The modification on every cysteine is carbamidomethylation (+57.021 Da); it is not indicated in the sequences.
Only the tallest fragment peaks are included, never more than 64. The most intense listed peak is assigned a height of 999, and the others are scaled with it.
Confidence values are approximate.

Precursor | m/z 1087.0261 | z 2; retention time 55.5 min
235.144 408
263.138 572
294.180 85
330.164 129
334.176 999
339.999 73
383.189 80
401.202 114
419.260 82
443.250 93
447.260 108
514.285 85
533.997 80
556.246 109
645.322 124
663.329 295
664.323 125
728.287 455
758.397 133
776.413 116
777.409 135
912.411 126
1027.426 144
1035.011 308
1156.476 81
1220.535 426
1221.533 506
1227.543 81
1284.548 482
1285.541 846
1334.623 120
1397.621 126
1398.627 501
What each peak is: 294.18: y2, 556.25: y4, 728.29: y6, 912.41: y8, 1027.43: y9, 1156.48: y10, 1284.55: y12, 1397.62: y13, 263.14: b2, 334.18: b3, 447.26: b4, 663.33: b6, 776.41: b7, 1220.54: y12-64, 645.32: b6-18, 758.40: b7-18, 235.14: a2, 330.16: int. LTD, 401.20: int. ALTD, 443.25: int. LTDI, 1221.53: y12-64 isotope
Rank 1: YVALTDILGAEDALGDM[+15.9949]DFK
Probability correct: 0.99
PTMs: oxidation on M17; Precursor error: +3.7 ppm; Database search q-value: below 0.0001; Protein's organism: Amycolatopsis mediterranei; Precursor neutral mass: 2172.038 Da

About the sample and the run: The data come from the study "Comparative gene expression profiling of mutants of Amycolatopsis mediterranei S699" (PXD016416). Biological source: Amycolatopsis mediterranei S699. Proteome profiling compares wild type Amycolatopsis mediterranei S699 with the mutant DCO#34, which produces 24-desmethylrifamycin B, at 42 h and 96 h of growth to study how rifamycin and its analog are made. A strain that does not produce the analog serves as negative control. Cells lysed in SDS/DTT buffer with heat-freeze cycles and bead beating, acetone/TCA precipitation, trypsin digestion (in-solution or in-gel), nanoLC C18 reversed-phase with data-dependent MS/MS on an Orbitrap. Experimental condition: material: cells. Cleaved with trypsin. For these measurements the instrument was Q Exactive.